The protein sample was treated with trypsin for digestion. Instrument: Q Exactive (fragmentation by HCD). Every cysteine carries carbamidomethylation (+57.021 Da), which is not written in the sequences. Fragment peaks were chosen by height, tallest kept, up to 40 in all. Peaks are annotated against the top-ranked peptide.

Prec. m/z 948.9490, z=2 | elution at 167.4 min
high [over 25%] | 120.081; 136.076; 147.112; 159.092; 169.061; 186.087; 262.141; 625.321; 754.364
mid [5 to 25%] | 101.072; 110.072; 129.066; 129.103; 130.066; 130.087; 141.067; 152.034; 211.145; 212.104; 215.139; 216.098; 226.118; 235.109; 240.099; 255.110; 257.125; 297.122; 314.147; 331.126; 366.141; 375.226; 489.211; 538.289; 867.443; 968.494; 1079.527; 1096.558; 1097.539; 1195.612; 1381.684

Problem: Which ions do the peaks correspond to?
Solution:
- immonium Q, 101.07
- internal AG, 129.07
- y1-H2O, 129.10
- y1-NH3, 130.09
- immonium Y, 136.08
- y1, 147.11
- immonium W, 159.09
- b2-NH3, 169.06
- b2, 186.09
- internal TI, 215.14
- internal AGS, 216.10
- b3-NH3, 240.10
- b3, 257.13
- y2, 262.14
- b4-NH3, 297.12
- b4, 314.15
- internal AGSD, 331.13
- y3, 375.23
- y4, 538.29
- y5, 625.32
- y6, 754.36
- y7, 867.44
- y8, 968.49
- y9-NH3, 1079.53
- y9, 1096.56
- y10, 1195.61
- y11, 1381.68

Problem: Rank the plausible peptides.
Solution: GQAGSDWVQTIESYLDK [confident]

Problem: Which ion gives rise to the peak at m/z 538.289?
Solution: The ion observed at m/z 538.289 is y4. It represents the last 4 residues (YLDK), charge 1+.

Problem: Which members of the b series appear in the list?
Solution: b2, b3 and b4.

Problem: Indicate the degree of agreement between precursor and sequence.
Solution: The calculated m/z equals 948.9523; accordingly, the error equals -3.5 ppm.